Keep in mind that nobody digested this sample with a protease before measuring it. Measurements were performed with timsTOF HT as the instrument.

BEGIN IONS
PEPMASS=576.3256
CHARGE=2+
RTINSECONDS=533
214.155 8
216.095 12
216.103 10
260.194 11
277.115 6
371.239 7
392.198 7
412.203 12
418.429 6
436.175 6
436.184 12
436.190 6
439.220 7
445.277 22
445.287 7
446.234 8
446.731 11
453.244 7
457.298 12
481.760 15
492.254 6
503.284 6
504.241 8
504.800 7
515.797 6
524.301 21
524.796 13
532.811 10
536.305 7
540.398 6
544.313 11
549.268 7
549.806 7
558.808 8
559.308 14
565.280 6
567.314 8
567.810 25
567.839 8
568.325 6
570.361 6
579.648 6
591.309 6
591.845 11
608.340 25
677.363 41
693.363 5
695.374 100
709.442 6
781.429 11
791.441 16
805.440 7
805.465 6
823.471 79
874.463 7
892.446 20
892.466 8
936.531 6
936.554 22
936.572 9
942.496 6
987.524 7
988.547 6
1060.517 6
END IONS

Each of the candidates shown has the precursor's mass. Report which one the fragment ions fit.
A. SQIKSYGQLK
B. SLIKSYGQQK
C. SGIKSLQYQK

Best fit: A

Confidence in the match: high
Labelled peaks: 216.095 [b2], 260.194 [y2], 436.184 [int(SYGQ)], 445.277 [y4], 446.731 [b8^2], 524.301 [y9-NH3^2], 532.811 [y9^2], 544.313 [b5], 567.314 [p-H2O^2], 567.810 [p-NH3^2], 591.309 [y5-NH3], 608.340 [y5], 677.363 [y6-H2O], 695.374 [y6], 805.465 [y7-H2O], 823.471 [y7], 892.446 [b8], 936.554 [y8], 987.524 [b9-H2O]